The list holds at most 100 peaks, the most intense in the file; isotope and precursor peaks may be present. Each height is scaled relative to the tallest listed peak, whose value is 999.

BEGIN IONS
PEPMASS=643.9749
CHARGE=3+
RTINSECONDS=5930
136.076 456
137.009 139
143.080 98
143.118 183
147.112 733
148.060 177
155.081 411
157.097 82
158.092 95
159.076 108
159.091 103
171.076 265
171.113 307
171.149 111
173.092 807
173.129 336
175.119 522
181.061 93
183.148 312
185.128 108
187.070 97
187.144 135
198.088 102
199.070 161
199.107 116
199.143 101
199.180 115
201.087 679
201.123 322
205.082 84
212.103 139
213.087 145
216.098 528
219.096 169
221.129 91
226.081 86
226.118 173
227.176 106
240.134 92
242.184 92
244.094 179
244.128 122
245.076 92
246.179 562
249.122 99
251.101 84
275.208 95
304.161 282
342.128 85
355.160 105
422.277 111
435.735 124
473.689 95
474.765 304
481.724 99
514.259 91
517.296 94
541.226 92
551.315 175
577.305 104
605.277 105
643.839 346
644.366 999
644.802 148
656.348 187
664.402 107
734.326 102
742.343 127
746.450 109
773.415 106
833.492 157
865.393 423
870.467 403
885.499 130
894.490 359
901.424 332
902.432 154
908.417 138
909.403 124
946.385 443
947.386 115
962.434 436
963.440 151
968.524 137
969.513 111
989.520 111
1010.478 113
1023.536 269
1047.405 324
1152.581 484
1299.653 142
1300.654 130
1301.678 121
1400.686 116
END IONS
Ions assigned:
147.112,y1+ +K
275.208,y2+ +K
422.277,y3+ +F
551.315,y4+ +E
664.402,y5+ +L
894.490,y7+ +TE
1023.536,y8+ +E
1152.581,y9+ +E
1299.653,y10+ +F
1400.686,y11+ +T
201.087,b2+ +AE
173.092,a2+
1300.654,y10+ isotope
Best hit: AESQNTFEETELEFKK
Conf.: 0.99
Chemical formula: C84H128N20O32
Monoisotopic mass: 1928.9004 Da
Mass error: +1.3 ppm
Share of listed intensity explained: 21%
Cleavages seen: 11 of 15
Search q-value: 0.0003
Observed mass: 1928.903 Da
Order taken from the database: A1-E2, S3-N5, T10-E11

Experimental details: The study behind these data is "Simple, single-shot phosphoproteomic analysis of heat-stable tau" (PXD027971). Species in the dataset: Macaca mulatta and Rattus norvegicus. Sample conditions: material: dorsolateral prefrontal cortex; time: 19.5 years of age; age group: aged, low tau phosphorylation; extract: heat-stable fraction, total lysate (unenriched). Enzyme used for proteolysis: trypsin. Recorded on Q Exactive.